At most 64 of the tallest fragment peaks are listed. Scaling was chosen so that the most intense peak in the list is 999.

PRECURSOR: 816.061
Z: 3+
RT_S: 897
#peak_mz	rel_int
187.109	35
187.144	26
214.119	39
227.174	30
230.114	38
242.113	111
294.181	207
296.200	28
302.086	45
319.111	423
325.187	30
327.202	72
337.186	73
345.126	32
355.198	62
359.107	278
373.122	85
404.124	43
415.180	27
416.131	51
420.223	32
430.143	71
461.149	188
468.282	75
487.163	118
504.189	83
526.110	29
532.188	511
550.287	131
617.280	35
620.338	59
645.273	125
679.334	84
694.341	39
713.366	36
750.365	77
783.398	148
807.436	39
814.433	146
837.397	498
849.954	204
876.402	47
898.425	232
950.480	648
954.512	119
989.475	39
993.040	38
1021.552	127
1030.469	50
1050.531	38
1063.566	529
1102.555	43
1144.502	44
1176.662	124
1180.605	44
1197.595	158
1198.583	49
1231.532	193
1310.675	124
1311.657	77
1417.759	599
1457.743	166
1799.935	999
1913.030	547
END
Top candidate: ILVC[+57.0215]GMSDILLSDMDYSLSSAR - 90%
Modifications: carbamidomethylation on C4 | Intensity explained: 9% | Bonds covered: 10 of 21 | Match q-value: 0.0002 | Residues the ladder does not order: V3-D8, D13-M14, S17-L18, S19-R22
Assignments: {"898.425": "y_8", "1231.532": "y_11", "783.398": "y_7", "620.338": "y_6", "876.402": "b_8", "1144.502": "y_10", "1102.555": "b_10", "989.475": "b_9", "420.223": "y_4", "227.174": "b_2"}

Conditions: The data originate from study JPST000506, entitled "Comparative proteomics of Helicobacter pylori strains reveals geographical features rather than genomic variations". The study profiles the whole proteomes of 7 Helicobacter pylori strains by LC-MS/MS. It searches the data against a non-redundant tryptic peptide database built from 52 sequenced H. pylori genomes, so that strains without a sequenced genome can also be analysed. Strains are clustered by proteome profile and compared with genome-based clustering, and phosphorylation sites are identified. Recorded for this sample: organism: Helicobacter pylori. The proteins underwent trypsin digestion.